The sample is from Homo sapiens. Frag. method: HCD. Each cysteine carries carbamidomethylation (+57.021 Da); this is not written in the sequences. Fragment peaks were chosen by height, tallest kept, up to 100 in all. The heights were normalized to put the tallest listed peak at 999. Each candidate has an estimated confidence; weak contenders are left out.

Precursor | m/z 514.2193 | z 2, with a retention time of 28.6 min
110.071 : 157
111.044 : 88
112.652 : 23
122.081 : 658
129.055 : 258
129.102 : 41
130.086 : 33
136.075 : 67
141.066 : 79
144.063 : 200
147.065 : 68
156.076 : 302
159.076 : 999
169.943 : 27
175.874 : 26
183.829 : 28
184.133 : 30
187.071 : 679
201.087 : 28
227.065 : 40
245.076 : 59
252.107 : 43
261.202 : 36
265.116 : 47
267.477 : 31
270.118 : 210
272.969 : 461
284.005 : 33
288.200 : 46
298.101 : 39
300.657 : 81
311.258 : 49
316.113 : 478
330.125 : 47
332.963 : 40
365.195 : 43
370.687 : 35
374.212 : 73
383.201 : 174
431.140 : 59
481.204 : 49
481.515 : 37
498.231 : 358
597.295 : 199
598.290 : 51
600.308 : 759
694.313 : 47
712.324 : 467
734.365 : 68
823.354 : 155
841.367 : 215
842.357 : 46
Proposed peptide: DAEDVDLNH - 99%
Modified residues: none
Molecular formula: C41H62N12O19
Error: -1.3 ppm
Share of listed intensity explained: 57%
Protein match: Protein phosphatase 1 regulatory subunit 7 (PPP1R7, Q15435)
Position in protein: 77-85
Species: Homo sapiens
Observed mass: 1026.424 Da
Annotation: a2 = 159.08 | b2 = 187.07 | b3 = 316.11 | y6 = 712.32 | y4 = 498.23 | y1 = 156.08 | y7 = 841.37 | y2 = 270.12 | y5 = 597.30 | y3 = 383.20 | immonium H = 110.07 | y7-18 = 823.35 | b4 = 431.14 | internal ED = 245.08 | y4-17 = 481.20 | y6-18 = 694.31 | y2-18 = 252.11 | internal ED-18 = 227.07 | b3-18 = 298.10 | internal AE = 201.09